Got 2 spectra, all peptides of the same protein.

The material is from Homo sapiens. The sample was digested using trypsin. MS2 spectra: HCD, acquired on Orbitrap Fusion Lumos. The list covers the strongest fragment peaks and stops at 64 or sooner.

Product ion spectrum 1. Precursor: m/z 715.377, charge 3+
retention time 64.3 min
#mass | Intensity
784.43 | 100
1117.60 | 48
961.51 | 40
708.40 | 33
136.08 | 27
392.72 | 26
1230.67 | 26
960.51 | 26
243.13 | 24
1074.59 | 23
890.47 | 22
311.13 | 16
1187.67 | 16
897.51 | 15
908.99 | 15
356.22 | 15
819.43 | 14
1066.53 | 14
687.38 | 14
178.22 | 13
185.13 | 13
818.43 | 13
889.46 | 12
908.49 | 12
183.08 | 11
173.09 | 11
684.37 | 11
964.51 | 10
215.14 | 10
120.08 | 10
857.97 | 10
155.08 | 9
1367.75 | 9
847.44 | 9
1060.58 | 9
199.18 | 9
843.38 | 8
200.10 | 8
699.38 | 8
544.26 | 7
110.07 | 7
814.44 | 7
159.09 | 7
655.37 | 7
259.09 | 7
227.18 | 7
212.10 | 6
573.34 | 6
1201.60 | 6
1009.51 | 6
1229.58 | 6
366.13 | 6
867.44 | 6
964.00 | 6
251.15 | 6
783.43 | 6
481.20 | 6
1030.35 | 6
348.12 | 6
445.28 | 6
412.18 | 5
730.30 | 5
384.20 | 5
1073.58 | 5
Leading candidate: EAQTSFLHLGYLPNQLFR[+10.0083], 99%
Peak assignments: 110.07 -> imm(H), 120.08 -> imm(F), 136.08 -> imm(Y), 173.09 -> a2, 183.08 -> b2-H2O, 185.13 -> y1, 200.10 -> int AQ, 212.10 -> int PN, 251.15 -> int LH, 311.13 -> b3-H2O, 384.20 -> y6-NH3++, 392.72 -> y6++, 412.18 -> b4-H2O, 445.28 -> y3, 573.34 -> y4, 684.37 -> y11++, 687.38 -> y5, 784.43 -> y6, 814.44 -> y13++, 857.97 -> y14++, 897.51 -> y7, 908.49 -> y15++, 908.99 -> y15++ 13C, 964.00 -> y16-NH3++, 1009.51 -> b9-H2O, 1060.58 -> y8, 1066.53 -> b10-H2O, 1117.60 -> y9, 1229.58 -> b11-H2O, 1367.75 -> y11

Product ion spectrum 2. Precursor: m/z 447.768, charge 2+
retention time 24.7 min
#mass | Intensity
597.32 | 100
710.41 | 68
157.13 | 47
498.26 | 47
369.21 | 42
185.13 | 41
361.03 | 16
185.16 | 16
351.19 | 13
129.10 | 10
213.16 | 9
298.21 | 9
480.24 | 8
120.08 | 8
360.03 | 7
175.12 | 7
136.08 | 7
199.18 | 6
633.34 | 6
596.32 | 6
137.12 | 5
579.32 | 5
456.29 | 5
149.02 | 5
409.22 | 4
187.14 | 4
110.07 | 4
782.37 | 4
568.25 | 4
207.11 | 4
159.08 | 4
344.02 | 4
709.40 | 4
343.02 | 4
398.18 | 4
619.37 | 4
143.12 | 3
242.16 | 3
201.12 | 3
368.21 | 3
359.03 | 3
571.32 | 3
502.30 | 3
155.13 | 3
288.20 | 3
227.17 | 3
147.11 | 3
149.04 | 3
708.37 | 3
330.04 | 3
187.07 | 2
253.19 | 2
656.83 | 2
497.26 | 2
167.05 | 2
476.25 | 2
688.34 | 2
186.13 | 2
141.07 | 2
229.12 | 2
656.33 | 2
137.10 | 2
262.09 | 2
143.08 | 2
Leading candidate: ALIVEPSR[+10.0083], 98%
Peak assignments: 157.13 -> a2, 185.13 -> b2, 185.16 -> int IV-CO, 199.18 -> int LI-CO, 201.12 -> int VE-CO, 213.16 -> int IV, 227.17 -> int LI, 229.12 -> int VE, 298.21 -> b3, 369.21 -> y3, 480.24 -> y4-H2O, 498.26 -> y4, 579.32 -> y5-H2O, 597.32 -> y5, 710.41 -> b7

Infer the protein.
ATP-dependent RNA helicase DDX1 (DDX1, Q92499).

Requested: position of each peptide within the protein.
ALIVEPSR (289-296), EAQTSFLHLGYLPNQLFR (721-738).

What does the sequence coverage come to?
26 of 740 residues (4%).